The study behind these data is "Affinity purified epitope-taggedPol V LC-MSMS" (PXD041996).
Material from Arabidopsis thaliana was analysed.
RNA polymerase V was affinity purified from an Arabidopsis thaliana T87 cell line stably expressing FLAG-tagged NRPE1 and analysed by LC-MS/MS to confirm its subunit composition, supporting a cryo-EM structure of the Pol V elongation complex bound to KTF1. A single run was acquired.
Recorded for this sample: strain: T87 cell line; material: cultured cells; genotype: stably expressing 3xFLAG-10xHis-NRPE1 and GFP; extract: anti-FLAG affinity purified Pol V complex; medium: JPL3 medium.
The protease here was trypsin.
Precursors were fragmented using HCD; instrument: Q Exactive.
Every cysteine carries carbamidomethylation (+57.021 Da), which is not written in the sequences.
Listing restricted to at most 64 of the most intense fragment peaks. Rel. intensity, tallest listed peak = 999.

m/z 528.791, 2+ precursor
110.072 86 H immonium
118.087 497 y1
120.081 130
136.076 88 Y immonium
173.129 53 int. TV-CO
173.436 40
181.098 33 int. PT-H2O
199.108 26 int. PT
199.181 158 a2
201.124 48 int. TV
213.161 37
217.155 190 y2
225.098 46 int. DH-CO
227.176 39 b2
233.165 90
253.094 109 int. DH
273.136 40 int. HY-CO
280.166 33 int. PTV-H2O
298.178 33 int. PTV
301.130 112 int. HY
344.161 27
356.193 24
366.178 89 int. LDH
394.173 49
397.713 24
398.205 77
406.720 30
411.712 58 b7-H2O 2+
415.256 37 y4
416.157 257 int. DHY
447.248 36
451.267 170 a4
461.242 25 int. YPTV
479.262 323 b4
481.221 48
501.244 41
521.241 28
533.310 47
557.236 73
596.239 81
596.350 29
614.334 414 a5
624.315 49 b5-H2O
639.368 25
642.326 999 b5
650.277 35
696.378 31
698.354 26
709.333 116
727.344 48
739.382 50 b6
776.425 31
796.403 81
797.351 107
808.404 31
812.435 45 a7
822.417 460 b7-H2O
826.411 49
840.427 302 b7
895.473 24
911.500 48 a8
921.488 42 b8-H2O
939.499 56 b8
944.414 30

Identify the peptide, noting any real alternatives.
LLDHYPTVV
Match probability: 99%

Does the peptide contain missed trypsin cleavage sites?
None present.

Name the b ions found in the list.
b2, b4, b5, b6, b7 and b8.

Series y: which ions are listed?
y1, y2 and y4.